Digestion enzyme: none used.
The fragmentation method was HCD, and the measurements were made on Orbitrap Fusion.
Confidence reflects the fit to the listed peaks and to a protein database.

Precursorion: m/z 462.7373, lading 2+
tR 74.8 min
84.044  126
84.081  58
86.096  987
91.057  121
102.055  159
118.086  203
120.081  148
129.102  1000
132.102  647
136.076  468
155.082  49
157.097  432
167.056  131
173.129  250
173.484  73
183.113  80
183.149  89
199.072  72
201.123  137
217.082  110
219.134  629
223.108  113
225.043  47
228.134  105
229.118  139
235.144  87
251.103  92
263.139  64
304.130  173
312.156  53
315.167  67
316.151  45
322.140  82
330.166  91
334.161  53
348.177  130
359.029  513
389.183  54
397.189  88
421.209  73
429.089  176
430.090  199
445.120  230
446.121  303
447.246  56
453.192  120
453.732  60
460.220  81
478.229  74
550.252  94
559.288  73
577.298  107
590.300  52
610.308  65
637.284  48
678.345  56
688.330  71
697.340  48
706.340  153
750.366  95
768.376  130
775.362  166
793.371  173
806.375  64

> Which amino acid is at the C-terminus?
Leucine or isoleucine, symbol L/I.

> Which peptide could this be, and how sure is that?
GVASYVESI
Confidence in the match: confident
Runners-up: nothing close

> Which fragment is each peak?
129.102 (a2), 86.096 (imm(L/I)), 132.102 (y1), 219.134 (y2), 136.076 (imm(Y)), 157.097 (b2), 304.130 (internal ASY-H2O), 793.371 (b8), 775.362 (b8-H2O), 102.055 (imm(E)), 706.340 (b7), 229.118 (internal VE), 201.123 (y2-H2O), 768.376 (y7), 348.177 (y3), 84.044 (imm(E-H2O)), 223.108 (internal SY-CO), 217.082 (internal ES), 577.298 (b6), 228.134 (b3), 750.366 (y7-H2O), 251.103 (internal SY), 330.166 (y3-H2O), 235.144 (internal YV-CO), 322.140 (internal ASY), 460.220 (b5-H2O), 478.229 (b5), 559.288 (b6-H2O), 421.209 (internal VASY), 199.072 (internal ES-H2O), 688.330 (b7-H2O), 315.167 (b4), 610.308 (y5), 263.139 (internal YV), 453.732 (prec-H2O^2), 447.246 (y4), 678.345 (a7), 697.340 (y6), 316.151 (internal VES)

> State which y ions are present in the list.
y1, y2, y3, y4, y5, y6 and y7.

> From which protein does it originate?
Ethanolaminephosphotransferase 1 (SELENOI, Q9C0D9), residues 337 to 345.

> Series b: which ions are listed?
b2, b3, b4, b5, b6, b7 and b8.